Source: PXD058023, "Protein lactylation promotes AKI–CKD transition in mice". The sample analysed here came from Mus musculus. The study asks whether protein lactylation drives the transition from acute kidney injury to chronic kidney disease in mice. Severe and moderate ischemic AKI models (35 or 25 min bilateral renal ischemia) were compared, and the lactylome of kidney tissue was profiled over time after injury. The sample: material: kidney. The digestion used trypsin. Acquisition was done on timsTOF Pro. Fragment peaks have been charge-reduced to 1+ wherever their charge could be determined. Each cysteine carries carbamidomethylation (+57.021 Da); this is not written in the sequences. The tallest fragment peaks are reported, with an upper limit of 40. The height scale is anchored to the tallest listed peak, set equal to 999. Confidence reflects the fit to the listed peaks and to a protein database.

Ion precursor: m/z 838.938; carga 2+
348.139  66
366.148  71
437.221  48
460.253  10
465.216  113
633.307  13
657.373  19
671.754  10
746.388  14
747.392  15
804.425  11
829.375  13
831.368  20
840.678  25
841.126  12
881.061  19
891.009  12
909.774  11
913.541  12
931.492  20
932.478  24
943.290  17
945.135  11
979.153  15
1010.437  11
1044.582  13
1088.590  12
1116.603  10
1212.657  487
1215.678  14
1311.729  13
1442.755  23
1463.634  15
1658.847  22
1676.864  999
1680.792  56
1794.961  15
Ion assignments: b_3-H2O+ 348.139, b_3+ 366.148, a_4+ 437.221, y_4+ 460.253, b_4+ 465.216, b_6+ 633.307, b_7+ 746.388, y_7+ 931.492, y_8+ 1044.582, b_9+ 1088.590, y_10+ 1212.657, y_11+ 1311.729, y_12+ 1442.755, p+ 1676.864
Peptide call: FSMVPALQK[hydroxyisobutyryl]ELDGR
ID confidence: fairly confident
Mods: hydroxyisobutyrylation on K9; Explained intensity: 83%; Protein match: Isochorismatase domain-containing protein 2A (Isoc2a, P85094); Termini: one end was not made by the enzyme